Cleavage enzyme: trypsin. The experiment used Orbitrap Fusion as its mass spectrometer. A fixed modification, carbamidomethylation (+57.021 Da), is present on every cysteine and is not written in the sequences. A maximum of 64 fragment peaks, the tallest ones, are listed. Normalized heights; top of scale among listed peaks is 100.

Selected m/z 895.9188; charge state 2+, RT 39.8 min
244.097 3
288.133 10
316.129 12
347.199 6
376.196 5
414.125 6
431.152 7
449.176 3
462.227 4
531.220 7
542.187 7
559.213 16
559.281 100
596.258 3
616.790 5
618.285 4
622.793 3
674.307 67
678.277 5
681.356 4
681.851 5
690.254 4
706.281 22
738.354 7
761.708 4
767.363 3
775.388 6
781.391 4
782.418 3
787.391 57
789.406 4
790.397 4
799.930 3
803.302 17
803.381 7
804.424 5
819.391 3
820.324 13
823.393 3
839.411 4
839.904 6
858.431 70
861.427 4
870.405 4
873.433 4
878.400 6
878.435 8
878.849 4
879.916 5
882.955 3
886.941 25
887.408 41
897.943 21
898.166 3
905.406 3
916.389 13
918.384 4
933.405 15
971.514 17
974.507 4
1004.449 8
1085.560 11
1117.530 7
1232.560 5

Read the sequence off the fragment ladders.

For precursor m/z 895.9188 and charge 2+: neutral mass 1789.823 Da.

The y ladder begins at 19.018 (water plus a proton) and is read from the C-terminus:
y? 347.199: +328.181 = residues not identified by this step
y? 462.227: +115.028 = D
y? 559.281: +97.054 = P
y? 674.307: +115.026 = D
y? 787.391: +113.084 = L/I
y? 858.431: +71.040 = A
y? 971.514: +113.083 = L/I
y? 1085.560: +114.046 = N
From the last y ion to the intact peptide (MH+): 705.27 = residues not identified by this step

b series (read from the N-terminus; start 1.007, a proton):
b2 316.129: +315.122 = a gap, perhaps E + W
b3 431.152: +115.023 = D
b4 559.213: +128.061 = Q
b5 706.281: +147.068 = F
b6 820.324: +114.043 = N
b7 933.405: +113.081 = L/I
b8 1004.449: +71.044 = A
b9 1117.530: +113.081 = L/I
b10 1232.560: +115.030 = D

Together the steps give {315.122}DQFNLALDPD{328.181}, with each open stretch written as its mass. Each L may be isoleucine.

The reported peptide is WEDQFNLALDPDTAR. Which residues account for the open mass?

WE accounts for the 315.122 gap (calc. 315.122).
TAR accounts for the 328.181 gap (calc. 328.186).
Calculated mass 1789.827 Da; observed 1789.823 Da.

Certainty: 99%
Fragment assignments: 347.20 -> y3 | 462.23 -> y4 | 559.28 -> y5 | 674.31 -> y6 | 787.39 -> y7 | 858.43 -> y8 | 971.51 -> y9 | 1085.56 -> y10 | 738.35 -> y13^2 | 316.13 -> b2 | 431.15 -> b3 | 559.21 -> b4 | 706.28 -> b5 | 820.32 -> b6 | 933.41 -> b7 | 1004.45 -> b8 | 1117.53 -> b9 | 1232.56 -> b10 | 542.19 -> b4-17 | 803.30 -> b6-17 | 916.39 -> b7-17 | 288.13 -> a2 | 531.22 -> a4 | 905.41 -> a7 | 887.41 -> prec-17^2